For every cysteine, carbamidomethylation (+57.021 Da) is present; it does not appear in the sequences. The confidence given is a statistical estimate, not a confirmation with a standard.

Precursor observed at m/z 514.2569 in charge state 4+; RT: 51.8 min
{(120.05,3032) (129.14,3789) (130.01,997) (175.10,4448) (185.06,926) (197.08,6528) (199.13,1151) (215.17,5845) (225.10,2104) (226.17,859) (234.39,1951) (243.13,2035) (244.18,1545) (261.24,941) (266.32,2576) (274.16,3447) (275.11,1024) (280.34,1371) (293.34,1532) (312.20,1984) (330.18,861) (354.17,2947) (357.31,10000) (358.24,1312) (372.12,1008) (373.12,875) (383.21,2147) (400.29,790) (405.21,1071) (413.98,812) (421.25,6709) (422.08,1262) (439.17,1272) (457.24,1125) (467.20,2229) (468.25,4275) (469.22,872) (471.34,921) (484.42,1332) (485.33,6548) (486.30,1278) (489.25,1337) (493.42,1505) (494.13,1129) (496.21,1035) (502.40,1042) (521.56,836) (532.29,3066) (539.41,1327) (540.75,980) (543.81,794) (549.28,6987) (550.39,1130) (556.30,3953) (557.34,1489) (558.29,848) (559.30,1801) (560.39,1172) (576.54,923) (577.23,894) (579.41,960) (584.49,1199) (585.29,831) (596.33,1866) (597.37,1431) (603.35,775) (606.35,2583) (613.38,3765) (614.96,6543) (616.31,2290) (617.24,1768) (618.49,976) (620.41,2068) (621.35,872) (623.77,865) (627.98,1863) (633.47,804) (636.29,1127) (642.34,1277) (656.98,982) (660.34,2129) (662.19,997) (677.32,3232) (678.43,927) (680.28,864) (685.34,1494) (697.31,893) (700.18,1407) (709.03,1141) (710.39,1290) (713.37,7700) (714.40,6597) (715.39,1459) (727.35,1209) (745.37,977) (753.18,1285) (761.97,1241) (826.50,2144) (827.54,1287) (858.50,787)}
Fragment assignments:
y(1) +R	175.10
y(2) +V	274.16
y(3) +M[Oxidation]	421.25
y(4) +Q	549.28
y(5) +A	620.41
y(6) +G	677.32
b(2) +EI	243.13
b(3) +E	372.12
b(4) +L	485.33
b(5) +K	613.38
b(8) 2+ +DKF	502.40
y(4)-NH3	532.29
y(5)-NH3	603.35
y(6)-NH3	660.34
b(2)-H2O	225.10
b(3)-H2O	354.17
b(4)-H2O	467.20
b(5)-NH3	596.33
b(6)-H2O	710.39
b(10)-H2O 2+	614.96
a(2)	215.17
imm F	120.05
y(3) iso1	422.08
b(4) iso1	486.30
y(4) iso1	550.39
y(5) iso1	621.35
y(6) iso1	678.43
Peptide call: EIELKDKFENMGAQM[Oxidation]VR
Estimated probability: 99%
Modifications: oxidation on M15; Formula: C87H144N24O29S2; Precursor error: +0.6 ppm; Bonds covered: 11 of 16; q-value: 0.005; Residues the ladder does not order: E1-I2, D6-F8, E9-M11

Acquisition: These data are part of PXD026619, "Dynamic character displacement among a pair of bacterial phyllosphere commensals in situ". The study's record names Rhizobium sp. Leaf68 and Sphingomonas sp. Leaf257. Digest: trypsin. MS2 spectra: HCD, acquired on Orbitrap Fusion. Expect fragment mass errors of up to 0.5 m/z.